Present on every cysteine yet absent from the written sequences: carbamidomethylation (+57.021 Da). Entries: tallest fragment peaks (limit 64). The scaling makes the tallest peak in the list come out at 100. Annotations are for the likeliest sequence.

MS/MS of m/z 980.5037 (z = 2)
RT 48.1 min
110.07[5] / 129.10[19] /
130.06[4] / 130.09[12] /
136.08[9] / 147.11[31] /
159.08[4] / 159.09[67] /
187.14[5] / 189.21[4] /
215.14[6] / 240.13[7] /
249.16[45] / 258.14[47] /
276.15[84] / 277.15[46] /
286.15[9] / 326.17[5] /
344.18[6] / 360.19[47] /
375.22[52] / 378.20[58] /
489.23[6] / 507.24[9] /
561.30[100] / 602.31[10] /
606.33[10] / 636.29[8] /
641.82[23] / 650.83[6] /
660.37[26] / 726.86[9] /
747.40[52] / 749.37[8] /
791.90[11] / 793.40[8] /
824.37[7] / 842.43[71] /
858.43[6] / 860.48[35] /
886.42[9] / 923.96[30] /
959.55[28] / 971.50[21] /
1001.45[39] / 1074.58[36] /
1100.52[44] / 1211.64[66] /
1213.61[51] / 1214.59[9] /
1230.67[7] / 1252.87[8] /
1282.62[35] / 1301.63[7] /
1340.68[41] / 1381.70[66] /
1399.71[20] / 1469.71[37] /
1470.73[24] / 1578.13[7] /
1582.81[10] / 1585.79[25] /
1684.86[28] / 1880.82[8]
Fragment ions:
147.11 → y1 +K
276.15 → y2 +E
375.22 → y3 +V
561.30 → y4 +W
660.37 → y5 +V
747.40 → y6 +S
860.48 → y7 +L
959.55 → y8 +V
1074.58 → y9 +D
1211.64 → y10 +H
606.33 → y10 2+
1340.68 → y11 +E
1469.71 → y12 +E
1582.81 → y13 +L
791.90 → y13 2+
842.43 → y14 2+ +T
923.96 → y15 2+ +Y
277.15 → b2 +IY
378.20 → b3 +T
749.37 → b6 +LEE
886.42 → b7 +H
1001.45 → b8 +D
1100.52 → b9 +V
1213.61 → b10 +L
650.83 → b11 2+ +S
1399.71 → b12 +V
1585.79 → b13 +W
793.40 → b13 2+
1684.86 → b14 +V
129.10 → y1-H2O
130.09 → y1-NH3
258.14 → y2-H2O
726.86 → y12-NH3 2+
360.19 → b3-H2O
602.31 → b5-H2O
1282.62 → b11-H2O
641.82 → b11-H2O 2+
1381.70 → b12-H2O
249.16 → a2
858.43 → a7
971.50 → p-H2O 2+
187.14 → int. TL-CO
215.14 → int. TL
286.15 → int. VW
326.17 → int. TLE-H2O
344.18 → int. TLE
507.24 → int. YTLE
110.07 → immonium H
136.08 → immonium Y
159.09 → immonium W
Interpretation: IYTLEEHDVLSVWVEK, firm, 99%
Calculated monoisotopic mass: 1958.9989 Da | Explained intensity: 93% | Backbone bonds with an ion: 15 of 15 | Organism: Homo sapiens | Neutral mass: 1958.993 Da

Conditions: The specimen is from Homo sapiens. The enzyme used for digestion was trypsin. Tandem mass spectra were obtained by HCD.